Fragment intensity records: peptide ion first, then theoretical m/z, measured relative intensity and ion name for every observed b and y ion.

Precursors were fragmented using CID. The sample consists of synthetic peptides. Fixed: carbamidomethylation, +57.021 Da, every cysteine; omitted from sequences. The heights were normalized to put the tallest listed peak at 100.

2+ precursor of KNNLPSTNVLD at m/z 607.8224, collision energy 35
243.145 1 b2
247.129 14 y2
284.166 1 b5 2+
346.197 1 y3
357.188 2 b3
378.206 1 b7 2+
435.227 2 b8 2+
460.240 2 y4
470.272 86 b4
484.762 24 b9 2+
541.304 43 b10 2+
561.288 2 y5
567.325 4 b5
648.320 3 y6
654.357 3 b6
745.373 100 y7
755.405 6 b7
858.457 3 y8
869.448 5 b8
968.516 44 b9
972.500 1 y9
1081.600 1 b10
1086.543 1 y10

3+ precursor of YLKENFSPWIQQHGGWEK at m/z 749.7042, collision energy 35
260.132 1 y4 2+
276.155 2 y2
277.155 4 b2
357.172 5 y6 2+
398.205 1 b6 2+
405.250 4 b3
421.201 1 y7 2+
462.235 4 y3
485.230 4 y8 2+
490.248 4 b8 2+
519.256 9 y4
534.292 19 b4
541.773 17 y9 2+
576.278 27 y5
583.287 6 b9 2+
634.812 3 y10 2+
639.830 6 b10 2+
648.335 7 b5
683.339 60 y11 2+
713.337 30 y6
726.855 40 y12 2+
767.888 1 b12 2+
795.404 11 b6
800.389 24 y13 2+
836.418 13 b13 2+
841.395 15 y7
857.410 54 y14 2+
882.436 16 b7
893.439 4 b15 2+
921.932 100 y15 2+
969.454 30 y8
979.488 2 b8
985.979 96 y16 2+
986.479 96 b16 2+
1042.521 10 y17 2+
1051.000 30 b17 2+
1082.538 16 y9
1165.568 9 b9
1268.617 5 y10
1278.652 6 b10
1365.670 11 y11
1406.710 2 b11
1452.702 1 y12
1534.769 2 b12
1713.813 1 y14

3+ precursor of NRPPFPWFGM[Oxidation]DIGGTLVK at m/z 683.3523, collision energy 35
233.132 1 b4 2+
246.181 3 y2
259.171 1 y5 2+
271.151 12 b2
306.666 1 b5 2+
344.224 1 y7 2+
355.193 8 b6 2+
359.265 3 y3
368.204 1 b3
401.737 1 y8 2+
448.232 29 b7 2+
460.313 4 y4
475.255 5 y9 2+
503.766 21 y10 2+
517.334 13 y5
521.767 53 b8 2+
550.277 17 b9 2+
574.356 49 y6
577.300 54 y11 2+
612.325 56 b5
623.795 29 b10 2+
670.339 2 y12 2+
687.440 2 y7
709.378 2 b6
718.866 100 y13 2+
737.850 50 b12 2+
766.361 14 b13 2+
792.400 1 y14 2+
794.872 9 b14 2+
802.467 18 y8
840.926 3 y15 2+
845.396 10 b15 2+
889.453 56 y16 2+
895.457 33 b7
901.938 14 b16 2+
949.502 13 y9
951.472 45 b17 2+
967.503 1 y17 2+
1006.524 52 y10
1042.526 13 b8
1099.547 4 b9
1153.592 16 y11
1339.672 2 y12
1361.609 1 b11
1436.724 1 y13
1531.715 1 b13

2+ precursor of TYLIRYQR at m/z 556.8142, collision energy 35
175.119 36 y1
265.118 84 b2
303.178 14 y2
311.675 6 y4 2+
324.197 1 b5 2+
368.217 12 y5 2+
378.202 42 b3
405.729 1 b6 2+
424.759 36 y6 2+
466.241 80 y3
491.286 6 b4
506.290 31 y7 2+
622.342 10 y4
647.388 39 b5
735.426 11 y5
810.451 14 b6
848.510 11 y6
938.509 100 b7
1011.573 1 y7

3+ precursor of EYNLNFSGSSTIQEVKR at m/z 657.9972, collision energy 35
266.166 1 y4 2+
293.113 1 b2
303.214 1 y2
330.195 1 y5 2+
386.737 1 y6 2+
407.156 1 b3
437.261 1 y7 2+
480.777 1 y8 2+
520.240 2 b4
524.293 1 y9 2+
531.325 1 y4
552.804 10 y10 2+
596.320 33 y11 2+
634.283 1 b5
669.854 54 y12 2+
726.876 100 y13 2+
772.468 1 y6
781.352 1 b6
783.418 17 y14 2+
840.439 21 y15 2+
868.384 1 b7
873.515 1 y7
899.436 1 b16 2+
925.405 1 b8
960.547 1 y8
1012.437 1 b9
1047.579 1 y9
1099.469 1 b10
1104.601 1 y10

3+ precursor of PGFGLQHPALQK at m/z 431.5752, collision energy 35
138.089 1 y2 2+
147.113 7 y1
155.081 10 b2
230.150 1 y4 2+
275.171 3 y2
278.676 33 y5 2+
302.150 6 b3
347.206 12 y6 2+
359.171 4 b4
369.190 41 b7 2+
388.255 5 y3
411.235 3 y7 2+
417.716 2 b8 2+
453.235 11 b9 2+
459.293 6 y4
467.777 4 y8 2+
472.255 8 b5
496.288 34 y9 2+
509.777 13 b10 2+
556.345 82 y5
569.822 66 y10 2+
573.806 22 b11 2+
598.333 100 y11 2+
600.314 26 b6
693.404 12 y6
737.373 17 b7
821.463 2 y7
834.426 1 b8
905.463 1 b9
991.568 1 y9
1018.547 2 b10

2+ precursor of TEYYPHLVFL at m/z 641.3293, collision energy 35
231.098 41 b2
279.170 49 y2
363.221 1 y6 2+
378.239 2 y3
394.161 25 b3
396.172 2 b6 2+
444.753 1 y7 2+
452.714 1 b7 2+
502.248 7 b8 2+
526.284 22 y8 2+
557.224 18 b4
575.782 77 b9 2+
590.805 4 y9 2+
628.382 5 y5
654.277 1 b5
725.434 56 y6
791.336 2 b6
888.498 41 y7
904.420 5 b7
1003.488 83 b8
1051.561 100 y8
1150.557 8 b9
1180.604 1 y9

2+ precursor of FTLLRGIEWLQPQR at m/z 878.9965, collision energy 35
303.178 2 y2
362.207 3 b3
400.230 21 y3
401.253 7 b7 2+
475.292 2 b4
478.751 1 y7 2+
528.289 10 y4
535.293 3 y8 2+
615.356 2 b10 2+
631.393 25 b5
641.373 14 y5
679.385 1 b11 2+
688.414 4 b6
698.396 7 y11 2+
727.911 5 b12 2+
754.938 4 y12 2+
801.498 10 b7
805.462 8 y13 2+
827.452 100 y6
930.541 72 b8
956.495 21 y7
1069.579 12 y8
1116.620 12 b9
1126.600 75 y9
1229.704 21 b10
1282.702 1 y10
1357.763 58 b11
1395.786 1 y11
1454.815 1 b12
1508.870 1 y12
1582.874 15 b13

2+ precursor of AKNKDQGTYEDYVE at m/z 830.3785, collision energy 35
247.129 2 y2
314.182 2 b3
410.192 3 y3
422.220 1 b8 2+
442.277 8 b4
503.751 1 b9 2+
525.219 2 y4
557.304 14 b5
568.273 5 b10 2+
625.786 18 b11 2+
654.262 3 y5
685.363 16 b6
707.318 33 b12 2+
730.812 3 y12 2+
756.852 100 b13 2+
794.860 4 y13 2+
817.325 3 y6
843.432 12 b8
918.373 1 y7
975.394 3 y8
1006.495 15 b9
1103.453 19 y9
1135.538 19 b10
1218.480 2 y10
1250.565 27 b11
1346.575 2 y11
1413.628 6 b12
1460.618 7 y12
1512.697 1 b13

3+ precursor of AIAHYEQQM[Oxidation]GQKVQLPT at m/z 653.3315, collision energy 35
185.128 1 b2
197.116 1 b4 2+
217.118 7 y2
256.166 1 b3
330.202 2 y3
343.169 1 b6 2+
343.216 1 y6 2+
393.224 1 b4
407.198 1 b7 2+
407.245 1 y7 2+
435.756 1 y8 2+
458.261 1 y4
471.227 1 b8 2+
509.273 1 y9 2+
544.745 2 b9 2+
556.288 1 b5
557.329 1 y5
573.256 1 b10 2+
573.303 1 y10 2+
637.285 2 b11 2+
637.332 2 y11 2+
685.330 1 b6
685.424 1 y6
701.333 1 b12 2+
701.853 1 y12 2+
750.867 2 b13 2+
783.385 1 y13 2+
813.389 1 b7
813.483 1 y7
814.896 8 b14 2+
851.914 1 y14 2+
870.504 1 y8
871.438 100 b15 2+
887.433 1 y15 2+
919.965 1 b16 2+
941.448 1 b8
1017.540 1 y9
1088.483 1 b9
1145.504 1 b10
1145.598 1 y10
1273.563 1 b11
1273.657 1 y11

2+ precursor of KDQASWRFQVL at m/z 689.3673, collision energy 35
231.170 1 y2
244.129 7 b2
359.229 1 y3
372.188 2 b3
436.722 1 b7 2+
443.225 4 b4
506.297 1 y4
510.257 4 b8 2+
530.257 4 b5
567.806 1 y9 2+
574.286 32 b9 2+
623.820 100 b10 2+
625.320 3 y10 2+
662.398 14 y5
716.336 3 b6
848.478 17 y6
872.437 11 b7
935.510 28 y7
1006.547 20 y8
1019.506 9 b8
1134.605 26 y9
1147.564 5 b9
1246.633 1 b10
1249.632 34 y10

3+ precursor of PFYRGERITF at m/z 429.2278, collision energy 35
166.086 1 y1
245.128 3 b2
267.134 1 y2
268.663 1 y4 2+
282.650 1 b4 2+
311.161 1 b5 2+
333.184 1 y5 2+
361.695 1 y6 2+
375.682 1 b6 2+
380.218 17 y3
408.192 1 b3
439.746 1 y7 2+
453.733 1 b7 2+
510.275 1 b8 2+
521.277 65 y8 2+
536.319 1 y4
560.799 3 b9 2+
564.293 1 b4
594.812 100 y9 2+
621.314 1 b5
665.362 1 y5
722.383 1 y6
750.357 1 b6
878.484 1 y7
906.458 1 b7

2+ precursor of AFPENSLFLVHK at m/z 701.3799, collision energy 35
219.113 1 b2
284.172 1 y2
316.166 1 b3
383.240 1 y3
422.258 1 y7 2+
445.208 1 b4
479.279 1 y8 2+
496.324 2 y4
543.801 1 y9 2+
559.251 1 b5
592.327 100 y10 2+
628.327 1 b11 2+
643.393 3 y5
646.283 1 b6
665.861 3 y11 2+
756.477 2 y6
759.367 1 b7
843.509 1 y7
906.436 1 b8
957.552 3 y8
1019.520 1 b9
1086.594 1 y9
1118.588 2 b10
1183.647 6 y10
1255.647 2 b11